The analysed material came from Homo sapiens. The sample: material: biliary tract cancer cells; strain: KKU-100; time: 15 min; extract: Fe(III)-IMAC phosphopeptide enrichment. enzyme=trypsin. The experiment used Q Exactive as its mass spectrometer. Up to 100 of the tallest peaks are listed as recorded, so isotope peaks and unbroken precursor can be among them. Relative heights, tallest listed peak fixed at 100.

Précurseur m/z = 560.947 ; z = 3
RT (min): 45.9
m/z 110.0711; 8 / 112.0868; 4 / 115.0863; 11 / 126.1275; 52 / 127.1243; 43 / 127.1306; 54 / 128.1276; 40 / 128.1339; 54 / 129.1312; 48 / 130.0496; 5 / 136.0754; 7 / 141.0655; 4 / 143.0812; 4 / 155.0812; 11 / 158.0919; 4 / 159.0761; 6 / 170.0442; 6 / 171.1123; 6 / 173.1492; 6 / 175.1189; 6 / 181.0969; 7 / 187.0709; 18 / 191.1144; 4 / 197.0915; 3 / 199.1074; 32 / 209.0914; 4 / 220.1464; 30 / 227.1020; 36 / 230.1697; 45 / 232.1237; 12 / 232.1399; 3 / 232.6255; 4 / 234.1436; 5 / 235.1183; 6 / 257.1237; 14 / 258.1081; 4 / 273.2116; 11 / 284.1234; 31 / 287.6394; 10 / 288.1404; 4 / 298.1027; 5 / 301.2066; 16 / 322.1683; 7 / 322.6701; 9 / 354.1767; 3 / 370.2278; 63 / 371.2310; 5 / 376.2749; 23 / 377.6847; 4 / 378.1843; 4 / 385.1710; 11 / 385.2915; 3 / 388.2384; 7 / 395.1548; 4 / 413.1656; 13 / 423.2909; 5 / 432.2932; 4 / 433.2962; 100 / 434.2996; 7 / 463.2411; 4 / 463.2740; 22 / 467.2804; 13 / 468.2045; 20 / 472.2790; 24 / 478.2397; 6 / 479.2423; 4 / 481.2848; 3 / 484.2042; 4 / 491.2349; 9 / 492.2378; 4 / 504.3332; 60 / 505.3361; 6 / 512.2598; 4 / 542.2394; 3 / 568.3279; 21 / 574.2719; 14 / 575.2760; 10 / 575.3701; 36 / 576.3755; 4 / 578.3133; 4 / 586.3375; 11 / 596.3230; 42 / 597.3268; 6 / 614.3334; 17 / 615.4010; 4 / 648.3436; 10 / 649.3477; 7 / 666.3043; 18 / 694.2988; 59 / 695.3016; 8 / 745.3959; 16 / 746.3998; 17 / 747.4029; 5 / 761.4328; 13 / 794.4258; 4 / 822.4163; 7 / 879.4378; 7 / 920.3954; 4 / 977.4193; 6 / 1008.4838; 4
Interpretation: [TMT6plex]-AS[Phospho]PEPEGEAAGK[TMT6plex]
How sure: 99%
Modifications: a TMT 6/10/11-plex tag on the N-terminus, phosphorylation on S2 and a TMT 6/10/11-plex tag on K12
Molecular formula: C63[13C]8H116N15[15N]2O27P
Matched intensity: 69%
Cleavages seen: 9 of 11
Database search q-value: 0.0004
Order not shown by the fragments: P3-E4, P5-E6
Labelled peaks: 115.0863 = internal-AA-CO | 126.1275 = reporter ion | 127.1243 = reporter ion | 127.1306 = reporter ion | 128.1276 = reporter ion | 128.1339 = reporter ion | 129.1312 = reporter ion | 143.0812 = internal-AA | 159.0761 = internal-EG-CO | 187.0709 = internal-EG | 199.1074 = internal-PE-CO | 209.0914 = internal-PE-H2O | 227.1020 = internal-PE | 230.1697 = whole tag | 258.1081 = internal-GEA | 273.2116 = a1 | 284.1234 = internal-PEG | 301.2066 = b1 | 370.2278 = b2-H3PO4 | 371.2310 = b2-H3PO4 isotope | 376.2749 = y1 | 413.1656 = internal-EPEG | 433.2962 = y2 | 434.2996 = y2 isotope | 467.2804 = b3-H3PO4 | 468.2045 = b2 | 484.2042 = internal-PEGEA | 504.3332 = y3 | 505.3361 = y3 isotope | 575.3701 = y4 | 576.3755 = y4 isotope | 596.3230 = b4-H3PO4 | 597.3268 = b4-H3PO4 isotope | 666.3043 = a4 | 694.2988 = b4 | 695.3016 = b4 isotope | 761.4328 = y6 | 822.4163 = b6-H3PO4 | 879.4378 = b7-H3PO4 | 920.3954 = b6 | 977.4193 = b7 | 1008.4838 = b8-H3PO4